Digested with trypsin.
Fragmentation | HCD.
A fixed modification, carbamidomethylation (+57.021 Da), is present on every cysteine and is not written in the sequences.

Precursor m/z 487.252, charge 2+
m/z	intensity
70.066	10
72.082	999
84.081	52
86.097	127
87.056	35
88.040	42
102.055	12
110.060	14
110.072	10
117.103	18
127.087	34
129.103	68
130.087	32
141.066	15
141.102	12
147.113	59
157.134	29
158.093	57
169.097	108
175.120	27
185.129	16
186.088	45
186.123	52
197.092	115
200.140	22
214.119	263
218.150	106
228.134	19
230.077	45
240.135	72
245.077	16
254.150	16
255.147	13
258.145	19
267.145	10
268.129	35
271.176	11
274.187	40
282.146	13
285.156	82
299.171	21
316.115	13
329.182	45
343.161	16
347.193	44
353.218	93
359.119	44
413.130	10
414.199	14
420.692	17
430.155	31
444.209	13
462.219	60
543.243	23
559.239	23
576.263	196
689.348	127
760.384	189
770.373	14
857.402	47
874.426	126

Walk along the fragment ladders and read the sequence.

The precursor at m/z 487.252, charge 2+, has a neutral mass of 972.489 Da.

y series, C-terminal residue first, counted from water plus a proton (19.018):
y1 147.113: +128.095 = K
y2 218.150: +71.037 = A
y3 347.193: +129.043 = E
y4 462.219: +115.026 = D
y5 576.263: +114.044 = N
y6 689.348: +113.085 = L/I
y7 760.384: +71.036 = A
y8 874.426: +114.042 = N
From: last y ion; to: whole peptide (MH+); difference: 99.07 = V

The b series is read from the N-terminus and starts from a proton (1.007):
b2 214.119: +213.112 = a gap that fits G + R, or N + V (order open)
b3 285.156: +71.037 = A

The spectrum matches VNALNDEAK, whose calculated mass is 972.488 Da. The steps do not tell L from I, so the letters chosen there are not shown by the ladders.

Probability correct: 0.99
Fragment matches: 147.113 [y(1)], 218.150 [y(2)], 347.193 [y(3)], 462.219 [y(4)], 576.263 [y(5)], 689.348 [y(6)], 760.384 [y(7)], 874.426 [y(8)], 214.119 [b(2)], 285.156 [b(3)], 129.103 [y(1)-H2O], 130.087 [y(1)-NH3], 200.140 [y(2)-H2O], 329.182 [y(3)-H2O], 444.209 [y(4)-H2O], 559.239 [y(5)-NH3], 857.402 [y(8)-NH3], 197.092 [b(2)-NH3], 267.145 [b(3)-H2O], 268.129 [b(3)-NH3], 186.123 [a(2)], 157.134 [internal AL-CO], 158.093 [internal NA-CO], 185.129 [internal AL], 186.088 [internal NA], 228.134 [internal LN], 230.077 [internal ND], 245.077 [internal DE], 299.171 [internal NAL], 316.115 [internal DEA], 343.161 [internal LND], 359.119 [internal NDE], 414.199 [internal ALND], 430.155 [internal NDEA], 72.082 [Imm-V], 84.081 [Imm-K-NH3], 86.097 [Imm-L/I], 87.056 [Imm-N], 88.040 [Imm-D], 102.055 [Imm-E]